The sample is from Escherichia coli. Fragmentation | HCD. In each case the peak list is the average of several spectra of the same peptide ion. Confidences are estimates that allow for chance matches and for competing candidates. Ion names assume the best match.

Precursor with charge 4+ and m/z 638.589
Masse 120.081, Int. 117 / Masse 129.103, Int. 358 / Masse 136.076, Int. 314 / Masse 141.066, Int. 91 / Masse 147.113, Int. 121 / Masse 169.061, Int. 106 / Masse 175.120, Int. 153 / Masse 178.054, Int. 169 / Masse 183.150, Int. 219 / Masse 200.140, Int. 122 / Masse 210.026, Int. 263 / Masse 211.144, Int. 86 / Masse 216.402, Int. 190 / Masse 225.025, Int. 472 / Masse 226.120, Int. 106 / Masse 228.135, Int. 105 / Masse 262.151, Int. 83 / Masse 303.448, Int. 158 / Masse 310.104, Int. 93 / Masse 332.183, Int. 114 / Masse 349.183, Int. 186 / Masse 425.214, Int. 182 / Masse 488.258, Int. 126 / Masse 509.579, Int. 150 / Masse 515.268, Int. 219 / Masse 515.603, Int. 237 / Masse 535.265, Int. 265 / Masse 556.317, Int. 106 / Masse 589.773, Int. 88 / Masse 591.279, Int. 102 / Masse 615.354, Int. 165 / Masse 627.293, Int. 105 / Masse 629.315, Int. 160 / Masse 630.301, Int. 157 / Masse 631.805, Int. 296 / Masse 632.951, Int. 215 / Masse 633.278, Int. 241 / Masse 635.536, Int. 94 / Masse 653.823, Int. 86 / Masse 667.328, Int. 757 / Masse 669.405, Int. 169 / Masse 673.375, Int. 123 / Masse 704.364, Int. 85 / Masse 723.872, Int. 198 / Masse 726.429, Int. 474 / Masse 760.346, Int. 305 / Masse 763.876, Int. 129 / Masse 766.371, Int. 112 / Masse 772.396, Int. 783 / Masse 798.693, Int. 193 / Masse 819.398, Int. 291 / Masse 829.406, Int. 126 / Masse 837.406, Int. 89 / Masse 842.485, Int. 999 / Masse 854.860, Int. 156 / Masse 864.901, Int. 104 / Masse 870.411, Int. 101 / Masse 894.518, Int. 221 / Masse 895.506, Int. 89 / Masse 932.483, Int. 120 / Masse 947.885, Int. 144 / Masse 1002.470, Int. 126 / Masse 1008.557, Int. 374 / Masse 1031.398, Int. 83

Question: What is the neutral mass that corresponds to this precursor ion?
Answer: Computed: 2550.327 Da. Method: (m/z − 1.00728) × 4.

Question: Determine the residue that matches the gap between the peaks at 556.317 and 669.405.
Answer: The gap equals 113.088 and corresponds to leucine or isoleucine (L/I), which has a residue mass of 113.084.

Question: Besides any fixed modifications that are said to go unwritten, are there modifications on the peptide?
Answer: Negative.

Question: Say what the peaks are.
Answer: 175.120 y1; 488.258 y4; 673.375 y6; 631.805 y12++; 667.328 y13++; 723.872 y14++; 772.396 y15++; 515.268 y15+++; 829.406 y16++; 556.317 b5; 669.405 b6; 726.429 b7; 894.518 b9; 1008.557 b10; 763.876 y15-NH3++; 226.120 int GPA; 228.135 int GLG; 515.603 y15+++ iso1

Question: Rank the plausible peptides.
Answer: IRTQGLGPANPIASNSTAEGKAQNR (prob. 99%)